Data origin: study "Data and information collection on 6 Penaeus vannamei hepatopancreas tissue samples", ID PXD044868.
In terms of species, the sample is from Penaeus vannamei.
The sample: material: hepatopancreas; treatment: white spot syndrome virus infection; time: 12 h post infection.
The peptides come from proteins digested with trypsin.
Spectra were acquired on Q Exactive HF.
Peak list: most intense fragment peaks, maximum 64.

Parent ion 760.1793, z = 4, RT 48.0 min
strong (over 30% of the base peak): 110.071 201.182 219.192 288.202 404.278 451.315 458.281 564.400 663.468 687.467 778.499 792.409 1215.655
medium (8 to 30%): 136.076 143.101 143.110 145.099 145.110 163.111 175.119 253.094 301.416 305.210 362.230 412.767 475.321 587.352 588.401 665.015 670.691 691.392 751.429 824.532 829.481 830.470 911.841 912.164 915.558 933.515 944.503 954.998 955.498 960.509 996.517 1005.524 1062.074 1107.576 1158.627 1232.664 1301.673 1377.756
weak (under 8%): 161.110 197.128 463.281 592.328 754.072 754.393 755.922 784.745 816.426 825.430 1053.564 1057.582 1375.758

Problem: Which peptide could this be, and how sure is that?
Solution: (itraq8)-VALVHPDIDRETEETIHDVLK(itraq8), 99%

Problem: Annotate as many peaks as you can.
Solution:
| m/z | ion |
|---|---|
| 110.071 | imm H |
| 451.315 | y1 |
| 792.409 | b18(3+) |
| 564.400 | y2 |
| 458.281 | y5(2+) |
| 778.499 | y4 |
| 687.467 | b4 |
| 404.278 | b1 |
| 663.468 | y3 |
| 253.094 | int. HD |
| 1005.524 | b15(2+) |
| 1107.576 | y16(2+) |
| 588.401 | b3 |
| 305.210 | tag ion |
| 1062.074 | b16(2+) |
| 996.517 | b15-H2O(2+) |
| 475.321 | b2 |
| 824.532 | b5 |
| 915.558 | y5 |
| 670.691 | b15(3+) |
| 955.498 | b14(2+) isotope |
| 412.767 | b5(2+) |
| 954.998 | b14(2+) |
| 1053.564 | b16-NH3(2+) |
| 825.430 | b19(3+) |
| 755.922 | parent-NH3(4+) |
| 754.072 | b17(3+) |